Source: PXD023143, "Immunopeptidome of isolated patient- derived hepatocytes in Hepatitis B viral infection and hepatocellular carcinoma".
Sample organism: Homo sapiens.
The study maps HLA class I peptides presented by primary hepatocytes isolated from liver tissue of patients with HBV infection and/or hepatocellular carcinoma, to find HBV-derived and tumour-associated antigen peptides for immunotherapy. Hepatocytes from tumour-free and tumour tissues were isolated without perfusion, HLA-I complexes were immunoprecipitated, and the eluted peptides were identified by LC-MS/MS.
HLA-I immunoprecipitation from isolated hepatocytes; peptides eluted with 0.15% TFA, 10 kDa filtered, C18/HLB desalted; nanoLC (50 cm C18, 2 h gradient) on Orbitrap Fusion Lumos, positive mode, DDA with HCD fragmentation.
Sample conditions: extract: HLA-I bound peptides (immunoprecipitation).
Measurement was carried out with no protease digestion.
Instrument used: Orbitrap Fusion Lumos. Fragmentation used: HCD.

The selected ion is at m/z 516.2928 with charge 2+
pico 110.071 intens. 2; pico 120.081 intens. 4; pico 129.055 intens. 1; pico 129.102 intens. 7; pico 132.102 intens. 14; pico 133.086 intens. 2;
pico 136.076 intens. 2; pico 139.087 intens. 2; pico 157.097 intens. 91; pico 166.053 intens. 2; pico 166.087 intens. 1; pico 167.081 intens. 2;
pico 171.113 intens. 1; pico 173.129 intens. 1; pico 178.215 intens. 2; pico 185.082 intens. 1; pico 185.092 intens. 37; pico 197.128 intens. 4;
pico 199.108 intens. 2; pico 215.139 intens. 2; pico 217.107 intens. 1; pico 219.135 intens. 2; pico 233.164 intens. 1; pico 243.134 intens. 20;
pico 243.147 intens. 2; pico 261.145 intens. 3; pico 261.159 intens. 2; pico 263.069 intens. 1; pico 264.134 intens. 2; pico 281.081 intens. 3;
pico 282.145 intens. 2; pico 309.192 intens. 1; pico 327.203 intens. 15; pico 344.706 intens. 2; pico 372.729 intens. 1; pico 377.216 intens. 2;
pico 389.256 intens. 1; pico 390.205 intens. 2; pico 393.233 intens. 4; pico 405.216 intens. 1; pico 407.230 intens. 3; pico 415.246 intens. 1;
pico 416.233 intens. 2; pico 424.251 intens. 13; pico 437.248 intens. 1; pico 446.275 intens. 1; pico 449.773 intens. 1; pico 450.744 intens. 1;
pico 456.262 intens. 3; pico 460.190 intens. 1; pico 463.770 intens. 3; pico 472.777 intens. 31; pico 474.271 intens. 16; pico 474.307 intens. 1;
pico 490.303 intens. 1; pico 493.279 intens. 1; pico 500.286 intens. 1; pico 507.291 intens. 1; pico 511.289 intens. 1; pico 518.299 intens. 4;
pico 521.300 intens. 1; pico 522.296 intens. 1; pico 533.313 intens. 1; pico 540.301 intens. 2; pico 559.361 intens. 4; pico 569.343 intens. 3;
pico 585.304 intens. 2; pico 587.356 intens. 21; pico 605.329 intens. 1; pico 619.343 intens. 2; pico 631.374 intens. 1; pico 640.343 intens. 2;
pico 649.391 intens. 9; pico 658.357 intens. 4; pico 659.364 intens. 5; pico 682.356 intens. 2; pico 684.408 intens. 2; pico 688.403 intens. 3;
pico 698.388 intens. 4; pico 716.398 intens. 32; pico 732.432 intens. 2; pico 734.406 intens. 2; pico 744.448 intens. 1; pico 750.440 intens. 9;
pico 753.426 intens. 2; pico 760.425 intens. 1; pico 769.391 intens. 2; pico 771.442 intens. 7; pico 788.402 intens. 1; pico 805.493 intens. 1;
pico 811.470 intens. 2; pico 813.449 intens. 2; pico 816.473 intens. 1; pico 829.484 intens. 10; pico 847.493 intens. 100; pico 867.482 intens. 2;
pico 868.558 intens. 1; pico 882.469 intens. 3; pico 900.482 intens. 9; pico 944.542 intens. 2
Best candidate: SPPTKFLEL (0.99)
PTMs: none
Elemental formula: C49H78N10O14
Theoretical neutral mass: 1030.5699 Da
Precursor error: +1.1 ppm
Bond coverage: 8 of 8
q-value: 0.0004
Protein match: Non-receptor tyrosine-protein kinase TYK2 (TYK2, P29597)
Residues: 1103-1111
Neutral mass: 1030.571 Da
Fragment annotation: [(120.081, "immonium F"), (132.102, "y1"), (157.097, "a2"), (167.081, "b2-H2O"), (171.113, "internal PT-CO"), (185.092, "b2"), (199.108, "internal PT"), (233.164, "internal FL-CO"), (243.134, "y2-H2O"), (261.145, "y2"), (261.159, "internal FL"), (264.134, "b3-H2O"), (282.145, "b3"), (309.192, "internal PTK-H2O"), (327.203, "internal PTK"), (377.216, "b7-H2O²⁺"), (389.256, "internal KFL"), (390.205, "internal FLE"), (415.246, "y7-H2O²⁺"), (424.251, "y7²⁺"), (450.744, "b8²⁺"), (463.770, "y8-H2O²⁺"), (472.777, "y8²⁺"), (474.271, "internal PTKF"), (490.303, "internal TKFL"), (493.279, "b5-H2O"), (507.291, "precursor-H2O²⁺"), (511.289, "b5"), (518.299, "internal KFLE"), (521.300, "y4"), (587.356, "internal PTKFL"), (640.343, "b6-H2O"), (649.391, "y5"), (658.357, "b6"), (684.408, "internal PPTKFL"), (716.398, "internal PTKFLE"), (732.432, "y6-H2O"), (750.440, "y6"), (753.426, "b7-H2O"), (771.442, "b7"), (829.484, "y7-H2O"), (847.493, "y7"), (882.469, "b8-H2O"), (900.482, "b8"), (944.542, "y8")]